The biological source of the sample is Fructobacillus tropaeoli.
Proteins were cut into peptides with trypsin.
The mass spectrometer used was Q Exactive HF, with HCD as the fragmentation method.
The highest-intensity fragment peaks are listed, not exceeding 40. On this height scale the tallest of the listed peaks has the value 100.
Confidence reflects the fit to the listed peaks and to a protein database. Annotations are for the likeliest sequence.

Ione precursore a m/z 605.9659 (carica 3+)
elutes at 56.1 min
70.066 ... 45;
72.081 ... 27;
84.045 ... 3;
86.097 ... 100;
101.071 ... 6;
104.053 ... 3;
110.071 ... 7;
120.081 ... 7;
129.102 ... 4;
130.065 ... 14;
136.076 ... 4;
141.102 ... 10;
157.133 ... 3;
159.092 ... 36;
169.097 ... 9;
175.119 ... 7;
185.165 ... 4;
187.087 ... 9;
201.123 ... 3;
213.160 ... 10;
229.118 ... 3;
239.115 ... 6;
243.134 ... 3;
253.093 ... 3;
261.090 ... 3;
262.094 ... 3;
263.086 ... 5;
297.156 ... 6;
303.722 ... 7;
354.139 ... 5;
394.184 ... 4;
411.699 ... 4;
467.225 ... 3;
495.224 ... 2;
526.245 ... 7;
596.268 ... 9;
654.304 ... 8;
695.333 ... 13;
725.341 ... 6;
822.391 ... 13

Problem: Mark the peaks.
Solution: 175.119 -> y1 +R; 526.245 -> y4 +GMY; 654.304 -> y5 +Q; 725.341 -> y6 +A; 822.391 -> y7 +P; 411.699 -> y7²⁺; 239.115 -> b2 +TH; 354.139 -> b3 +D; 467.225 -> b4 +L; 596.268 -> b5 +E; 695.333 -> b6 +V; 141.102 -> internal PA-CO; 169.097 -> internal PA; 201.123 -> internal DL-CO; 229.118 -> internal DL; 243.134 -> internal LE; 253.093 -> internal HD; 297.156 -> internal PAQ; 495.224 -> internal HDLE; 70.066 -> P immonium; 72.081 -> V immonium; 84.045 -> E-H2O immonium; 86.097 -> L/I immonium; 101.071 -> Q immonium; 104.053 -> M immonium; 110.071 -> H immonium; 136.076 -> Y immonium; 159.092 -> W immonium

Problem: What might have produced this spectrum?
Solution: THDLEVWLPAQGMYR
Confidence: near certain, 99%

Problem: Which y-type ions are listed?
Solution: y1, y4, y5, y6 and y7.

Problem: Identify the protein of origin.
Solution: Serine--tRNA ligase (serS, A0A3F3H1T6), residues 342 to 356.

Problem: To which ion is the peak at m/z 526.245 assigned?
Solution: The ion y4 gives the peak at m/z 526.245; it corresponds to the last 4 residues (GMYR), charge 1+.

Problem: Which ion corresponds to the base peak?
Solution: The signal at m/z 86.097 corresponds to L/I immonium, namely the immonium ion of leucine or isoleucine.